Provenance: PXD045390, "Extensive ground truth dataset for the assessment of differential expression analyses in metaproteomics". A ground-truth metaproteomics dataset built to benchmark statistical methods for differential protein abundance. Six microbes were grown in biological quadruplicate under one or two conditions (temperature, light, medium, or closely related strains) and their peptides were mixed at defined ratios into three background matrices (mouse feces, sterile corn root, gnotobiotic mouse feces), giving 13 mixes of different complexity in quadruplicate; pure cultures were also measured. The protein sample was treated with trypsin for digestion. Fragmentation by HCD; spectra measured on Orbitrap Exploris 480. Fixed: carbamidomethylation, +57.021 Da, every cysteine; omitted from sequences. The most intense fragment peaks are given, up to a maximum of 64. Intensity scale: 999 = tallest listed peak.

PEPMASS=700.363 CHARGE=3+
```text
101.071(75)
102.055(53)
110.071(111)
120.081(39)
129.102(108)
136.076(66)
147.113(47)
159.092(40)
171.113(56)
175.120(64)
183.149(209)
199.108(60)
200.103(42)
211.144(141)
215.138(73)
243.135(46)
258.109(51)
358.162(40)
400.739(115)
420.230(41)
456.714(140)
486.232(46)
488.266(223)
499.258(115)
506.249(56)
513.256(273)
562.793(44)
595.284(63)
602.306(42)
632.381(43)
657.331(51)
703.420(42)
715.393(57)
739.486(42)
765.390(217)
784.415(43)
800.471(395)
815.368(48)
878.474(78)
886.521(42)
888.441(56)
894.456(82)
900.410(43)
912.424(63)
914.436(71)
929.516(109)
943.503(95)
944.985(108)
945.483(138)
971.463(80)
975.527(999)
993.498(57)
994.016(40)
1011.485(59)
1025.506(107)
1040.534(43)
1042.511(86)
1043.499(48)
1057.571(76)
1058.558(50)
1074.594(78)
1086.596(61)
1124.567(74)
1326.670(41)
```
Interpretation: DKAGWVENAAQEPALVAAMK
Confidence in the match: fairly confident, 90%
Runners-up: n/a
Calculated mass: 2098.0517 Da; Backbone bonds with an ion: 10 of 19; Neutral mass: 2098.067 Da
Peaks accounted for: 101.071 immonium Q, 102.055 immonium E, 129.102 y1-H2O, 147.113 y1, 159.092 immonium W, 400.739 y8^2, 420.230 y4, 486.232 b9^2, 632.381 y6, 657.331 b6, 703.420 y7, 800.471 y8, 900.410 b8, 929.516 y9, 971.463 b9, 1040.534 y10-NH3, 1042.511 b10, 1057.571 y10